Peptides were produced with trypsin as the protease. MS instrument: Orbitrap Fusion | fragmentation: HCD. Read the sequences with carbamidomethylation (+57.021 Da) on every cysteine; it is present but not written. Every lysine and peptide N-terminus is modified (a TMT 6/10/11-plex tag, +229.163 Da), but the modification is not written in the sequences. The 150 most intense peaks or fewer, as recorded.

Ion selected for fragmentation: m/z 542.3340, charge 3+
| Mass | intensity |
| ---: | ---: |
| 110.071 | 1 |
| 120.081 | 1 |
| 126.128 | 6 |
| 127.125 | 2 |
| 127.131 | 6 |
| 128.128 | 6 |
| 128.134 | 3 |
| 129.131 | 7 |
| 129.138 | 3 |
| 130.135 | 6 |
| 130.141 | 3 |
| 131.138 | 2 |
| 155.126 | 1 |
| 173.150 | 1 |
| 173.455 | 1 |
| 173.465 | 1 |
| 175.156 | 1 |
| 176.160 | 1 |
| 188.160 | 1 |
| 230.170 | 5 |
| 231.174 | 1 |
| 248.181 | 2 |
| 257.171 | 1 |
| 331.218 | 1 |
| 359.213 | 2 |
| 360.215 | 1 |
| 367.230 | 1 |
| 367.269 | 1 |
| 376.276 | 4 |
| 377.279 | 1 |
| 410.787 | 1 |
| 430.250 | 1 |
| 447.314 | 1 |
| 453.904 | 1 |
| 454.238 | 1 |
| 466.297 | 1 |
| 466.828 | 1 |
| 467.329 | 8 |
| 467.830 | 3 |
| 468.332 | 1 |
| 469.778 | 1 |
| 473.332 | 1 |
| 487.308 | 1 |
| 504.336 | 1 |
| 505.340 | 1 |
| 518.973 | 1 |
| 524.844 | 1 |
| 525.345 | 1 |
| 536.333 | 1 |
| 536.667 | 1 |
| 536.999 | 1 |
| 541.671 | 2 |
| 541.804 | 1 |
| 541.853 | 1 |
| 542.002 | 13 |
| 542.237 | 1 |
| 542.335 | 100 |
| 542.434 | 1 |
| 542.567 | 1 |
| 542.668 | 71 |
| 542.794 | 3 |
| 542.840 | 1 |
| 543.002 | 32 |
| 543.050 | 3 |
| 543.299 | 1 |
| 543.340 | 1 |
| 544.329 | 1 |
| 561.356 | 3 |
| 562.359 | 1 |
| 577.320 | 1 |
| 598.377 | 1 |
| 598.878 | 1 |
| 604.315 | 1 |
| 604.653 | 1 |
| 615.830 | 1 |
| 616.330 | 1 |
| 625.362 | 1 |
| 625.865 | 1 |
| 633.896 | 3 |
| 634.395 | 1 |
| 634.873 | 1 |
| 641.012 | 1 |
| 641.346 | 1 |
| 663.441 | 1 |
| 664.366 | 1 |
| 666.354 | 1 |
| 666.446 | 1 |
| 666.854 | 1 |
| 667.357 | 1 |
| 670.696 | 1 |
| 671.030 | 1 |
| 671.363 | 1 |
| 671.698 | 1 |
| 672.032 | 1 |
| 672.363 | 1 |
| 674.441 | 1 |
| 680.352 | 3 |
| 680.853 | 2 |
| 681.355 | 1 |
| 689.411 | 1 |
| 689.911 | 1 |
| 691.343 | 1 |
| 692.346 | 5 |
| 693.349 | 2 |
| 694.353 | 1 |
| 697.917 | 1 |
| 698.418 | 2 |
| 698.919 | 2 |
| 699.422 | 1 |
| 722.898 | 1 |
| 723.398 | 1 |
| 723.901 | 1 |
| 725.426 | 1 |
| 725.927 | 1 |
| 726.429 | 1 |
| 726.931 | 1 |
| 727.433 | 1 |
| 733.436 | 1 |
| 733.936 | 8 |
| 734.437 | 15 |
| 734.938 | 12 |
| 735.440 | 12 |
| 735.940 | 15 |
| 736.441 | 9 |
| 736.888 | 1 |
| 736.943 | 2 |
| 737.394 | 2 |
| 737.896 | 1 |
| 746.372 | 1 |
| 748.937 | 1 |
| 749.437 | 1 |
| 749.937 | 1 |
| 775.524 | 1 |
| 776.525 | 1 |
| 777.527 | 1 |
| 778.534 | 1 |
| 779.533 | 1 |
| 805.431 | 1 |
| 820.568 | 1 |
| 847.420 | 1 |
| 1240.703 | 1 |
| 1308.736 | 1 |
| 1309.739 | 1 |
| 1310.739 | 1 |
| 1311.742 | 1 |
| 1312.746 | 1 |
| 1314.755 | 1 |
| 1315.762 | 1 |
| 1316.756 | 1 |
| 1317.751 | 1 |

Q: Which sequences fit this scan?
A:
  EAFDISKK (99%)

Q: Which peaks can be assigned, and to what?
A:
* 120.081 = immonium F
* 126.128 = reporter ion
* 127.125 = reporter ion
* 127.131 = reporter ion
* 128.128 = reporter ion
* 128.134 = reporter ion
* 129.131 = reporter ion
* 129.138 = reporter ion
* 130.135 = reporter ion
* 130.141 = reporter ion
* 131.138 = reporter ion
* 230.170 = whole tag
* 231.174 = whole tag M+1
* 331.218 = a1
* 359.213 = b1
* 360.215 = b1 M+1
* 367.269 = y2^2
* 376.276 = y1
* 377.279 = y1 M+1
* 410.787 = y3^2
* 430.250 = b2
* 467.329 = y4^2
* 467.830 = y4^2 M+1
* 468.332 = y4^2 M+2
* 524.844 = y5^2
* 525.345 = y5^2 M+1
* 536.333 = precursor-H2O^3
* 536.667 = precursor-H2O^3 M+1
* 536.999 = precursor-H2O^3 M+2
* 542.335 = precursor^3
* 542.668 = precursor^3 M+1
* 543.002 = precursor^3 M+2
* 543.340 = precursor^3 M+3
* 577.320 = b3
* 598.377 = y6^2
* 598.878 = y6^2 M+1
* 625.362 = b7^2
* 625.865 = b7^2 M+1
* 633.896 = y7^2
* 634.395 = y7^2 M+1
* 692.346 = b4
* 693.349 = b4 M+1
* 694.353 = b4 M+2
* 805.431 = b5
* 820.568 = y3

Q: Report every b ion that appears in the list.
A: b1, b2, b3, b4, b5 and b7.

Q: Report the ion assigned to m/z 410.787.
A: That's y3^2 at m/z 410.787, in other words the last 3 residues (SKK), charge 2+.